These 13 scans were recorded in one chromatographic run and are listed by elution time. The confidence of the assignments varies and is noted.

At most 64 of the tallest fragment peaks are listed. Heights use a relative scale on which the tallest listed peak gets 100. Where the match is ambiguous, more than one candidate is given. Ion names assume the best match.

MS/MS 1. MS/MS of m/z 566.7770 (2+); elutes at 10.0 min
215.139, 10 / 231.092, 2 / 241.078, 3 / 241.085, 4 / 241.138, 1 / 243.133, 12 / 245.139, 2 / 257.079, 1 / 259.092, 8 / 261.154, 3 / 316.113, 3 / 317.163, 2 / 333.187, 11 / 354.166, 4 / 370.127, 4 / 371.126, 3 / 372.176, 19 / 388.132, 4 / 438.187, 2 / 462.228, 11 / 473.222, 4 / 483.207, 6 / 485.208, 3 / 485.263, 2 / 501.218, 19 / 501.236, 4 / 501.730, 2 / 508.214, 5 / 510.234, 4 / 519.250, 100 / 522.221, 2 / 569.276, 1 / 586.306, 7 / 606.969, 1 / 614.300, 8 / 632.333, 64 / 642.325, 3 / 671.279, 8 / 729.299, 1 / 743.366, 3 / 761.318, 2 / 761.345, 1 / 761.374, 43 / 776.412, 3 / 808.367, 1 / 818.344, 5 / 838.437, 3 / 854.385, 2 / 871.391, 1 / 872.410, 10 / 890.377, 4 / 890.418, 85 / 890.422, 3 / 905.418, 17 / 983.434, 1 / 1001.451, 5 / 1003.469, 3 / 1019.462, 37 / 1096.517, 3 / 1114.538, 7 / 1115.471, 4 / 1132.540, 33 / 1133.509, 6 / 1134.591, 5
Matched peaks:
  519.250 y5
  632.333 y6
  761.374 y7
  1019.462 y9
  1132.540 prec
  372.176 b3
  501.218 b4
  243.133 b2
  462.228 y4
  333.187 y3
  215.139 a2
  872.410 y8-H2O
  614.300 b5
  259.092 internal EE
  586.306 a5
  483.207 b4-H2O
  1001.451 y9-H2O
  354.166 b3-H2O
  501.236 y5-H2O
  388.132 internal EEE
  510.234 y9++
  473.222 a4
  890.422 y8
  743.366 y7-H2O
Rank 1: IEEELGESAR (0.99)
Chemical formula: C46H77N13O20 | Protein's organism: Akkermansia muciniphila | Observed mass: 1131.539 Da | Residues whose order the peaks leave open: S8-R10
Likely co-fragmented peptide: ADEFYSC(+57.02)GGK (2+, m/z 567.23): y3 261.154, b3 316.113, y5 508.214, y6 671.279, y7 818.344

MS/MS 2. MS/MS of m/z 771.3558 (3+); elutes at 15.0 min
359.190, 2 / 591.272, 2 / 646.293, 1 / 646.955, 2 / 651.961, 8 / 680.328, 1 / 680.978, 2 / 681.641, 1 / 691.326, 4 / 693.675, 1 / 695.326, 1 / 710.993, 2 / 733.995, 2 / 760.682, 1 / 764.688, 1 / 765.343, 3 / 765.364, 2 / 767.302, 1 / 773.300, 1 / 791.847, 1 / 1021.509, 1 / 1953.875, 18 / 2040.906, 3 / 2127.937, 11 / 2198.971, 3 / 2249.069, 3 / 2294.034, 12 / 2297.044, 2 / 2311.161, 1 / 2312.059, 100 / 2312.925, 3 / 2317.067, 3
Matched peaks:
  2312.059 prec
  1953.875 y17
  2127.937 y19
  691.326 y12++
  2040.906 y18
  2198.971 y20
  591.272 y10++
  359.190 b4
  680.978 y18+++
  791.847 y14-NH3++
Rank 1: IASSPQESMLSRPDFSM(+15.99)ADAR (0.90)
Chemical formula: C95H154N28O35S2 | Protein's organism: Akkermansia muciniphila | Observed mass: 2311.046 Da | Residues whose order the peaks leave open: P5-M9, L10-S11, R12-R21

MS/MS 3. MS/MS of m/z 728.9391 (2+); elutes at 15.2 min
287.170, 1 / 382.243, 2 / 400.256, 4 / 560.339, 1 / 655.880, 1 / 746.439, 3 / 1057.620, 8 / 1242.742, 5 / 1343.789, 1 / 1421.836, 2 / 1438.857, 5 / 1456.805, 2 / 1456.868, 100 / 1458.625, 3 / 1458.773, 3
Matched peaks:
  1456.868 prec
  1057.620 y11
  1242.742 y13
  400.256 b4
  746.439 y8
  382.243 b4-H2O
  1343.789 y14
  655.880 b14++
  560.339 y6
Rank 1: LTGKPTISVGSVGLK (0.90)
Chemical formula: C65H117N17O20 | Protein's organism: Akkermansia muciniphila | Observed mass: 1455.864 Da | Residues whose order the peaks leave open: G3-K4, P5-I7, S8-V9, G10-L14

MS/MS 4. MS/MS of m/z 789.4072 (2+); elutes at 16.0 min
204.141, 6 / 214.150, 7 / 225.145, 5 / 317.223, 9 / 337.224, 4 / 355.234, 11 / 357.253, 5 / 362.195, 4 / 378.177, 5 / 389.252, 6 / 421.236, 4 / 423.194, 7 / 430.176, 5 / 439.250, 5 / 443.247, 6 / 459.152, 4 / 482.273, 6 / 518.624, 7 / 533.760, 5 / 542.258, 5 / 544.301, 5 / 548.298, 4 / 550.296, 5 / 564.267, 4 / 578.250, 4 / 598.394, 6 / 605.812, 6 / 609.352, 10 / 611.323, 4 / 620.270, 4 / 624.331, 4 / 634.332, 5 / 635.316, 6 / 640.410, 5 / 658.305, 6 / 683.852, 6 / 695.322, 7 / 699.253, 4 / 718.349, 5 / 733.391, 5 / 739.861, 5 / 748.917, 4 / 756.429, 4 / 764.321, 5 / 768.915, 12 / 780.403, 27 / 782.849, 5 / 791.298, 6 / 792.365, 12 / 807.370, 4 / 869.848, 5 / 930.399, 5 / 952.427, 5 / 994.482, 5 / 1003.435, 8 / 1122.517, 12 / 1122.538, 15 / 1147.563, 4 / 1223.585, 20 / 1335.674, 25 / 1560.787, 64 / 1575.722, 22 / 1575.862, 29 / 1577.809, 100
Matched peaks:
  1577.809 prec
  780.403 prec-H2O++
  1223.585 y12
  1122.538 y11
  355.234 b3
  609.352 b6-NH3
  317.223 y3
  695.322 y7
  214.150 a2
  952.427 y9
  439.250 b4-NH3
  337.224 b3-H2O
  548.298 y6
Rank 1: QILTGLEQM(+15.99)SGSIGK (0.90)
Chemical formula: C66H116N18O24S | Protein's organism: Akkermansia muciniphila | Observed mass: 1576.800 Da | Residues whose order the peaks leave open: Q1-L3, G5-L6, E7-Q8, S10-S12, I13-K15

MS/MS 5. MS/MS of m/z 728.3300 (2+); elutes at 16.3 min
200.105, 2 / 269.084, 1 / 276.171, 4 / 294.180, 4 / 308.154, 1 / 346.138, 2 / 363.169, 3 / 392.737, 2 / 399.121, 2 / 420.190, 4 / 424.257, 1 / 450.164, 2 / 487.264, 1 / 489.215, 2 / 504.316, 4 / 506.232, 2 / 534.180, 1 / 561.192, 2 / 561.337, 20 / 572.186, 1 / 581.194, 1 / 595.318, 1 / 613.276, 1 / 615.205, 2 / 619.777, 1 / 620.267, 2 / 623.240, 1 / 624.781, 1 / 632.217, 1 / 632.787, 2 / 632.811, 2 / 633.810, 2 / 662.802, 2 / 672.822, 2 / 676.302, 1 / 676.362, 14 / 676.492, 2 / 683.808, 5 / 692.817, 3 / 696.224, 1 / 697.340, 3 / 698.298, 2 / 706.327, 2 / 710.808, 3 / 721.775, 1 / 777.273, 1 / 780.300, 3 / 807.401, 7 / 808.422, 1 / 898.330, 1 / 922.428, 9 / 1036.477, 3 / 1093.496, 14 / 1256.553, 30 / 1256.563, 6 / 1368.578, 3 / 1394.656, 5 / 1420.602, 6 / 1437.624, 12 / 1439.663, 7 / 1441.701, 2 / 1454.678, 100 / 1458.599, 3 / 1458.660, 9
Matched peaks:
  561.337 y5
  1093.496 y10
  676.362 y6
  922.428 y8
  807.401 y7
  1256.563 y11
  683.808 y12-H2O++
  420.190 b4
  294.180 y2
  504.316 y4
  276.171 y2-H2O
  692.817 y12++
  780.300 b7
  1036.477 y9
  363.169 b3
  620.267 y11-NH3++
  450.164 internal YGND
  346.138 b3-NH3
  200.105 b2
  619.777 y11-H2O++
Rank 1: AQYGNDMDGPIFK (0.99)
Chemical formula: C64H94N16O21S | Protein's organism: Akkermansia muciniphila | Observed mass: 1454.645 Da | Residues whose order the peaks leave open: P10-I11, F12-K13

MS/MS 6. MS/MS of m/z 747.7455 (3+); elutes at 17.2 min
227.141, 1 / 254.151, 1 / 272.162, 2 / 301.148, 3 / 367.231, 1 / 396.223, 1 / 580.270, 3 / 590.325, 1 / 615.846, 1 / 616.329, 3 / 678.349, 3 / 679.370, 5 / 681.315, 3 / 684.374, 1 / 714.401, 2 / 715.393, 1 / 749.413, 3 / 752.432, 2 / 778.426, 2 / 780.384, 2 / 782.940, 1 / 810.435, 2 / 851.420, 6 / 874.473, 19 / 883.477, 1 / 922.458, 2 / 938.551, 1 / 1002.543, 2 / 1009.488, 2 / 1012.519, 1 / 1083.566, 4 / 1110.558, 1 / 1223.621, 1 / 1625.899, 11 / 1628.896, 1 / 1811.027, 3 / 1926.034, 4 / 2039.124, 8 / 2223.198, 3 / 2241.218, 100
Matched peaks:
  2241.218 prec
  874.473 y8
  1625.899 y16
  2039.124 y20
  1083.566 b11
  1926.034 y19
  301.148 internal DGK
  1811.027 y18
  678.349 y6
  616.329 b6
  684.374 b14++
  715.393 y14++
  254.151 internal PVG
  883.477 b9
  1012.519 b10
Rank 1: TTLDGKPVAEAVGKPVGFLEGR (0.90)
Chemical formula: C100H165N27O31 | Protein's organism: Akkermansia muciniphila | Observed mass: 2240.215 Da | Residues whose order the peaks leave open: G5-K6, P7-V8, V12-K14, P15-V16, G17-R22

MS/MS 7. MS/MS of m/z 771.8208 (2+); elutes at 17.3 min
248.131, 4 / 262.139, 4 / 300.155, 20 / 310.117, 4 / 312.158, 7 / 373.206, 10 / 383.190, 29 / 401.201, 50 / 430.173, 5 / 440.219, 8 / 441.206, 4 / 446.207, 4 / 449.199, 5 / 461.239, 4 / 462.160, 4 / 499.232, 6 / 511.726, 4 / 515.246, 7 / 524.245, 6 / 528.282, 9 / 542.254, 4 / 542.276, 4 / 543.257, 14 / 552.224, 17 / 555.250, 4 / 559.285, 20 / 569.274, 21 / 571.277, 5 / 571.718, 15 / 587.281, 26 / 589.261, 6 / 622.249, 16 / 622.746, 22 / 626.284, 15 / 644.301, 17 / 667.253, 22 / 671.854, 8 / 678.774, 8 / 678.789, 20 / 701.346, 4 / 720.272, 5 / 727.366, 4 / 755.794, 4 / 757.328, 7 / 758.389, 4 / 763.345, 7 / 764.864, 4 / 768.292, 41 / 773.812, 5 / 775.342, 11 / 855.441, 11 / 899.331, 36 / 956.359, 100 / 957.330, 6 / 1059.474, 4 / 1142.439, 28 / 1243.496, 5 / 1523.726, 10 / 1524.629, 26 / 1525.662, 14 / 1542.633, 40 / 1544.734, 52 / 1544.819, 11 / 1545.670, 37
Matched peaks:
  956.359 y8
  401.201 b4
  768.292 y6
  1542.633 prec
  899.331 y7
  383.190 b4-H2O
  1142.439 y9
  587.281 b5
  622.746 y10++ isotope
  667.253 y5
  569.274 b5-H2O
  678.789 y11++
  300.155 b3
  559.285 a5
  552.224 y4
  644.301 b6
  622.249 y10++
  571.718 y9++
  626.284 b6-H2O
  775.342 b7
  373.206 a4
  757.328 b7-H2O
  1243.496 y10
Rank 1: ADLTWGMTDNC(+57.02)MK (0.99)
Chemical formula: C63H99N17O22S3 | Protein's organism: Akkermansia muciniphila | Observed mass: 1541.627 Da | Residues whose order the peaks leave open: A1-D2, N10-K13

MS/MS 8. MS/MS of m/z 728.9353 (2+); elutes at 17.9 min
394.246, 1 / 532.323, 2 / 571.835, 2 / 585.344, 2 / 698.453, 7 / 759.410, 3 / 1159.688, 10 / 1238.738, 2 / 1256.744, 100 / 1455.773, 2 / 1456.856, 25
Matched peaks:
  1256.744 y12
  1456.856 prec
  1159.688 y11
  698.453 y6
  759.410 b8
  1238.738 y12-H2O
  571.835 y11-NH3++
Rank 1: SLPPGGLHPLTIVR (0.60)
Observed mass: 1455.856 Da

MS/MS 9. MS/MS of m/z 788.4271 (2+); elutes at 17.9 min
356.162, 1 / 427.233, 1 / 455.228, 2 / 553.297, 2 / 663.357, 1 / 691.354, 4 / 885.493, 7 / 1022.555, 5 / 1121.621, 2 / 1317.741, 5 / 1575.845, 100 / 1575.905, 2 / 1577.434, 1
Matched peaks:
  1575.845 prec
  885.493 y8
  1022.555 y9
  1317.741 y12
  691.354 b6
  455.228 b4
  1121.621 y10
  663.357 a6
  356.162 b3
  427.233 a4
Rank 1: (-17.03)-QFPVVHPVC(+57.02)AVALR (0.90)
Chemical formula: C73H114N20O17S | Protein's organism: Akkermansia muciniphila | Observed mass: 1574.840 Da | Residues whose order the peaks leave open: Q1-F2, P7-R14

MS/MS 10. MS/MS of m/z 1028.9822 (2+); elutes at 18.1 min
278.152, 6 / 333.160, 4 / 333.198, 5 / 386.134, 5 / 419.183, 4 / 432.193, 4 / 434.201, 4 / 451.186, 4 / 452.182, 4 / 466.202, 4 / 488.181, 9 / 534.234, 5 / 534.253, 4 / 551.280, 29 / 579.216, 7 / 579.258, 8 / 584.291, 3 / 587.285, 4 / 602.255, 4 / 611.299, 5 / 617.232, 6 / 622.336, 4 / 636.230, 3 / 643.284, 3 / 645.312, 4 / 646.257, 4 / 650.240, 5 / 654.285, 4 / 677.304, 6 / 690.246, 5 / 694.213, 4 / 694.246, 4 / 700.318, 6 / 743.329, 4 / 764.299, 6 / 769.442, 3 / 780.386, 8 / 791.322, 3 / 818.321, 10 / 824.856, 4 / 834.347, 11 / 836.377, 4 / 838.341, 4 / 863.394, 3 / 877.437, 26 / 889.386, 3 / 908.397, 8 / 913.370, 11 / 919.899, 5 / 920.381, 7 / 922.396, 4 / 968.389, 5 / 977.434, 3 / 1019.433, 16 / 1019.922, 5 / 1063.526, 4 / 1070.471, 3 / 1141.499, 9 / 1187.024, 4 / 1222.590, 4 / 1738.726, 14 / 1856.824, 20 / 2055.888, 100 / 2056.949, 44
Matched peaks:
  2056.949 prec
  551.280 y5
  877.437 y8
  1856.824 y17
  780.386 y7
  579.258 b5
  919.899 y17-H2O++
  611.299 y11++
  333.160 a3
  432.193 b4
  1063.526 y9
  534.253 y5-NH3
  836.377 b8
  889.386 b9-H2O
Rank 1: TVC(+57.02)AFGEAASWPTQAM(+15.99)VSK (0.90)
Chemical formula: C89H137N23O29S2 | Protein's organism: Akkermansia muciniphila | Observed mass: 2055.950 Da | Residues whose order the peaks leave open: T1-V2, C3-A4, G6-A8, A9-S10, T13-Q14, A15-K19

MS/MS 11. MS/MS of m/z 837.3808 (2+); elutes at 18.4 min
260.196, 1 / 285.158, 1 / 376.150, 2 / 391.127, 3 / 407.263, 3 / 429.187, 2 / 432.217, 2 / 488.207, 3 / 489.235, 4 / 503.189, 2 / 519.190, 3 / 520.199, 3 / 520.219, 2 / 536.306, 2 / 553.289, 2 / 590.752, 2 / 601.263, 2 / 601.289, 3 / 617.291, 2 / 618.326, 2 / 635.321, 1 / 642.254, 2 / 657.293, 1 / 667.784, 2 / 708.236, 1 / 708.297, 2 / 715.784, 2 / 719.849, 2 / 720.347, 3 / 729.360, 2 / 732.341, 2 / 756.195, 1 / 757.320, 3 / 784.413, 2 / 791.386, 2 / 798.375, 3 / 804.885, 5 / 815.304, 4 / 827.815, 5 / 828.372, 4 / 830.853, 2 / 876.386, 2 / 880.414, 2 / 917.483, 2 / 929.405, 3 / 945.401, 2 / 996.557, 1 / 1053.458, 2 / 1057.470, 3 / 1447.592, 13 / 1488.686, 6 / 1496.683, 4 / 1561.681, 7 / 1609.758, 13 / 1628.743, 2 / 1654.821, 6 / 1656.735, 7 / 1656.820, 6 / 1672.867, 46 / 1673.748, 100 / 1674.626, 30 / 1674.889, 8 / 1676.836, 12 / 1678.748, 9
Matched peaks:
  1673.748 prec
  1447.592 y11
  489.235 b4
  828.372 prec-H2O++
  798.375 y6
  1057.470 y8
  929.405 y7
  407.263 y3
  715.784 y11-NH3++
  876.386 b7
  536.306 y4
  617.291 b5
  260.196 y2
Rank 1: ILDM(+15.99)QQMM(+15.99)DEFLK (0.85)
Chemical formula: C71H116N16O24S3 | Protein's organism: Akkermansia muciniphila | Observed mass: 1672.747 Da | Residues whose order the peaks leave open: D3-M4, M8-D9, L12-K13

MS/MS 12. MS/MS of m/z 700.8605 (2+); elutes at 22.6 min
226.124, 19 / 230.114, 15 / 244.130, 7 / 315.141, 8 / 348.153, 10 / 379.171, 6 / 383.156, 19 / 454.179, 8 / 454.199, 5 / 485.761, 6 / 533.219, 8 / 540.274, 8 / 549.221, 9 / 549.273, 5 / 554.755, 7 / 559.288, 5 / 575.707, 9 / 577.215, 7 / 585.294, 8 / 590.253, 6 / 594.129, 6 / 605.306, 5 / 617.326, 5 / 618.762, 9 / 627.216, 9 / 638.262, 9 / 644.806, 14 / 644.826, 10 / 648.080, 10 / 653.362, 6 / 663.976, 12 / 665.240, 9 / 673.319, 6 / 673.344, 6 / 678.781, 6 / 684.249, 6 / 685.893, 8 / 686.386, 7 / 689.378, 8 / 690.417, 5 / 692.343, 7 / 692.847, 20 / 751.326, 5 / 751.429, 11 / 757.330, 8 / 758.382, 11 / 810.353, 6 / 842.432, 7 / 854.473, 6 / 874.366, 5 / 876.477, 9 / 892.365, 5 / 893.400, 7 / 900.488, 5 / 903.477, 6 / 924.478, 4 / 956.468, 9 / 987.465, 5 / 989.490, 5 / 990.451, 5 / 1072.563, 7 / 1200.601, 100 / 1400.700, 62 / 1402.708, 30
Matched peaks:
  1200.601 y12
  692.343 prec-NH3++
  244.130 y2-NH3
  842.432 y8
  617.326 y5
  559.288 b6
Rank 1: LSPFGGPGAEQVNK (0.90)
Chemical formula: C62H97N17O20 | Observed mass: 1399.706 Da | Residues whose order the peaks leave open: L1-S2, P3-G6, P7-A9, E10-K14

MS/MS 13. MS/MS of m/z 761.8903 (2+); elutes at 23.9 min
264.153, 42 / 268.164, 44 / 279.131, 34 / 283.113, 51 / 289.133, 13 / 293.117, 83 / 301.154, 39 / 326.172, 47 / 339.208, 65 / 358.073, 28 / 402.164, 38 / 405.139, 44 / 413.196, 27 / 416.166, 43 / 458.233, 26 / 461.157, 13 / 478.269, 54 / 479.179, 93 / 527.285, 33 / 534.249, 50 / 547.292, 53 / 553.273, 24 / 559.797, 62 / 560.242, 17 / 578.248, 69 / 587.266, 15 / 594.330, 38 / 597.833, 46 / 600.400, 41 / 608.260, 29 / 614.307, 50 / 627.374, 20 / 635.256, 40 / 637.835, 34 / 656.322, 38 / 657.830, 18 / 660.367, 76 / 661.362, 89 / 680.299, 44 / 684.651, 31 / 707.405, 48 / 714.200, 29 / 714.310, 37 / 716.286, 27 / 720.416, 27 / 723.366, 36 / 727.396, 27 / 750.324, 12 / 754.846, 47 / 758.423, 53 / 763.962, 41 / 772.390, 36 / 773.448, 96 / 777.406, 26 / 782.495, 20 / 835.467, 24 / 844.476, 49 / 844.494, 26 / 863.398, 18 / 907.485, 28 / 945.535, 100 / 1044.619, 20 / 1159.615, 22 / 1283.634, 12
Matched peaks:
  945.535 y9
  773.448 y7
  479.179 b4
  293.117 b2
  660.367 y6
  578.248 b5
  547.292 y5
  844.494 y8
  1159.615 y11
  1044.619 y10
  863.398 b8
  560.242 b5-H2O
  750.324 b7
Rank 1: EYADVTALLDAVSR (0.99)
Chemical formula: C66H107N17O24 | Protein's organism: Akkermansia muciniphila | Observed mass: 1521.766 Da | Residues whose order the peaks leave open: E1-Y2, D10-R14

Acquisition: This sample is of Akkermansia muciniphila ATCC BAA-835 origin. Sample details: strain: ATCC BAA-835; treatment: monoculture; medium: BHI base medium; material: cell pellet; time: 24 h. The digestion used trypsin. Instrument = timsTOF Pro.